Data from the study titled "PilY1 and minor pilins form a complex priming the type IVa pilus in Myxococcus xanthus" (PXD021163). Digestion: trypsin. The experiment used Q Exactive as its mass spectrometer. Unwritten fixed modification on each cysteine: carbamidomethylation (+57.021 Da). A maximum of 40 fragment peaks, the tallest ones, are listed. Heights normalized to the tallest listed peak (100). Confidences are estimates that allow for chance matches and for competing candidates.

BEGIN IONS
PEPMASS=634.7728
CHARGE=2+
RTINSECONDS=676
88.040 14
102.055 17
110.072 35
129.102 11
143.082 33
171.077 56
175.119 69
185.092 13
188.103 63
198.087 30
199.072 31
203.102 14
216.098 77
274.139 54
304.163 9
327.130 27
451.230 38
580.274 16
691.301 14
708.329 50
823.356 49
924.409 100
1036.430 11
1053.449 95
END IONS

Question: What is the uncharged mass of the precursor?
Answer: Applying (m/z − 1.00728) × 2 yields 1267.531 Da.

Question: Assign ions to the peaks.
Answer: 175.12 [y1], 304.16 [y2], 451.23 [y3], 580.27 [y4], 708.33 [y5], 823.36 [y6], 924.41 [y7], 1053.45 [y8], 216.10 [b2], 691.30 [y5-NH3], 1036.43 [y8-NH3], 198.09 [b2-H2O], 199.07 [b2-NH3], 327.13 [b3-H2O], 188.10 [a2], 88.04 [immonium D], 102.06 [immonium E]

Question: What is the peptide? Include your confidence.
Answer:
1. NTETDQEFER: almost certain, 99%

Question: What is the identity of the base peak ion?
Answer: The ion at m/z 924.409 is y7, corresponding to the last 7 residues (TDQEFER), charge 1+.